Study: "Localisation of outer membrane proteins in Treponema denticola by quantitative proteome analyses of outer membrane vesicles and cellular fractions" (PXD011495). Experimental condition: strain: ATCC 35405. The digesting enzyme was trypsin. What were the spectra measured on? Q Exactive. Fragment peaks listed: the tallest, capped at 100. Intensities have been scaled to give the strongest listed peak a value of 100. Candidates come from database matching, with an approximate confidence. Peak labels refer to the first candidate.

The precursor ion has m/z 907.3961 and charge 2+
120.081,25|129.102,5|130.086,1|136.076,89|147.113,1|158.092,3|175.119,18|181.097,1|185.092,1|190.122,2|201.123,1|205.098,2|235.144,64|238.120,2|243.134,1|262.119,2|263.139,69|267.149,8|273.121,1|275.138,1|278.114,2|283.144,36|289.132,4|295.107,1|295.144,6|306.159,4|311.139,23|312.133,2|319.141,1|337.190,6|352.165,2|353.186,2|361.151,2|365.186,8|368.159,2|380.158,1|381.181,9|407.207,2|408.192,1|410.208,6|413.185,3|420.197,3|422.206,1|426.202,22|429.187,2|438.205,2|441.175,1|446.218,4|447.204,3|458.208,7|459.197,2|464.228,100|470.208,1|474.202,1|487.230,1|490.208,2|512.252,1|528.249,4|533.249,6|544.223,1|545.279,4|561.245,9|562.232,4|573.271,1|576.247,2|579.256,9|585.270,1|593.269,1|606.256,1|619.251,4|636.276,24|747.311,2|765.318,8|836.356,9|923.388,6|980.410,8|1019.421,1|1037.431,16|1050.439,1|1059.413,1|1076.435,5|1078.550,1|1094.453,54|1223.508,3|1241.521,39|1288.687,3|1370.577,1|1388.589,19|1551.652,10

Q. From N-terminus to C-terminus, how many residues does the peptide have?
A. 17 residues.

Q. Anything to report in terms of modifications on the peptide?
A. Yes, namely deamidation on N13.

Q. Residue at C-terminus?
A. R (arginine).

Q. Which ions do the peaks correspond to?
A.
ion	m/z
y1	175.119
y2	306.159
y3	407.207
y4	464.228
y5	579.256
y6	636.276
y7	765.318
y8	836.356
y9	923.388
y10	980.410
y11	1037.431
y12	1094.453
y13	1241.521
y14	1388.589
y15	1551.652
b2	263.139
b3	426.202
b4	573.271
y1-NH3	158.092
y2-NH3	289.132
y4-H2O	446.218
y4-NH3	447.204
y5-H2O	561.245
y5-NH3	562.232
y6-NH3	619.251
y7-H2O	747.311
y11-H2O	1019.421
y12-H2O	1076.435
y13-H2O	1223.508
y14-H2O	1370.577
b3-H2O	408.192
a2	235.144
a4	545.279
int FG	205.098
int FGG	262.119
int FF-CO	267.149
int GGSA	273.121
int YF-CO	283.144
int FF	295.144
int YF	311.139
int FGGG	319.141
int FFG	352.165
int VYF	410.208
int YFF	458.208
Imm-F	120.081
Imm-Y	136.076

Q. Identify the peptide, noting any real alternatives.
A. YVYFFGGGSAEGN[Deamidated]GTMR (0.99)

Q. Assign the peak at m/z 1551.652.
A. The peak at m/z 1551.652 is y15: the last 15 residues (YFFGGGSAEGNGTMR), charge 1+.